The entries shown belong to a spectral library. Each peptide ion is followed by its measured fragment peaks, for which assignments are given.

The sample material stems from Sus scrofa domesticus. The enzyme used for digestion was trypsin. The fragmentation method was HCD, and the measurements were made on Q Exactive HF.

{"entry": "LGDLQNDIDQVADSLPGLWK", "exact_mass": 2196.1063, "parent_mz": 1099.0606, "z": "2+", "MZ": [155.08, 168.07, 175.12, 183.15, 197.13, 204.09, 242.15, 268.17, 286.14, 325.19, 333.19, 343.16, 371.23, 414.20, 426.25, 438.27, 454.24, 503.30, 527.28, 534.34, 573.32, 586.25, 600.35, 615.36, 713.44, 739.33, 756.36, 800.47, 816.41, 852.41, 915.50, 984.46, 986.54, 999.56, 1069.55, 1085.60, 1086.59, 1089.61, 1196.61, 1197.63, 1211.70, 1213.67, 1214.66, 1256.68, 1301.68, 1302.70, 1328.68, 1335.75, 1371.72, 1433.73, 1483.81, 1484.79, 1513.84, 1556.78, 1569.85, 1626.87, 1627.86, 1629.83, 1666.92, 1667.87, 1670.88, 1671.83, 1740.92, 1801.86], "RelativeIntensity": [7, 7, 7, 11, 6, 9, 13, 11, 32, 8, 20, 7, 10, 7, 9, 6, 8, 7, 9, 6, 12, 6, 100, 6, 8, 10, 10, 15, 5, 5, 12, 8, 26, 8, 6, 7, 10, 8, 6, 7, 7, 7, 8, 5, 9, 21, 19, 21, 12, 11, 6, 6, 8, 6, 11, 17, 22, 6, 7, 7, 12, 14, 10, 6], "annotation": ["internal PG", "", "", "", "", "", "internal LQ", "internal LPG", "b3", "", "y2", "internal NDI", "", "internal GDLQ", "", "", "internal PGLW", "y4", "b5", "", "", "", "y5", "", "y6", "b7-NH3", "b7", "y7", "", "b8-NH3", "y8", "b9", "y9", "", "", "y10", "", "", "y11-NH3", "", "", "y11", "", "", "", "", "y12", "", "", "", "", "", "", "y14", "", "", "", "", "", "", "", "", "", ""]}
Probability correct: 0.99

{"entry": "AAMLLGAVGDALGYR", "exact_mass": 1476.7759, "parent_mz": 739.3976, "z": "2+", "MZ": [104.05, 108.72, 110.07, 115.09, 120.08, 129.10, 136.08, 143.08, 143.12, 158.09, 159.09, 175.12, 183.15, 199.18, 201.12, 203.09, 211.14, 212.10, 217.14, 227.18, 229.10, 230.11, 240.10, 242.15, 244.09, 245.13, 256.17, 274.12, 284.20, 288.20, 298.21, 313.19, 316.17, 342.18, 358.22, 359.21, 369.25, 378.18, 387.21, 395.20, 429.26, 444.23, 455.27, 472.30, 491.26, 500.29, 508.29, 515.26, 557.31, 579.33, 589.31, 628.34, 688.38, 694.35, 708.39, 744.88, 751.37, 850.44, 921.48, 961.48, 978.50, 1091.59, 1145.56, 1204.67], "RelativeIntensity": [37, 5, 3, 4, 10, 6, 5, 5, 3, 2, 2, 16, 3, 7, 3, 5, 6, 4, 18, 5, 24, 3, 3, 5, 3, 14, 7, 55, 3, 17, 4, 3, 7, 7, 6, 16, 4, 4, 21, 7, 3, 3, 4, 3, 3, 3, 4, 5, 3, 34, 3, 3, 5, 7, 3, 4, 38, 25, 16, 4, 100, 39, 4, 7], "annotation": ["imm M", "", "", "a2", "", "", "imm Y", "b2", "", "y1-NH3", "", "y1", "", "internal LL-CO", "", "internal AM", "", "", "internal ML-CO", "internal LL", "", "", "", "internal LGA", "internal GDA", "internal ML", "", "b3", "internal LLG", "", "", "", "internal AML", "", "internal MLL", "a4", "", "y3-NH3", "b4", "y3", "", "", "", "a5", "y4-NH3", "b5", "y4", "", "b6", "y5", "", "b7", "", "y6", "", "", "y7", "y8", "y9", "y10-NH3", "y10", "y11", "", "y12"]}
Probability correct: 0.99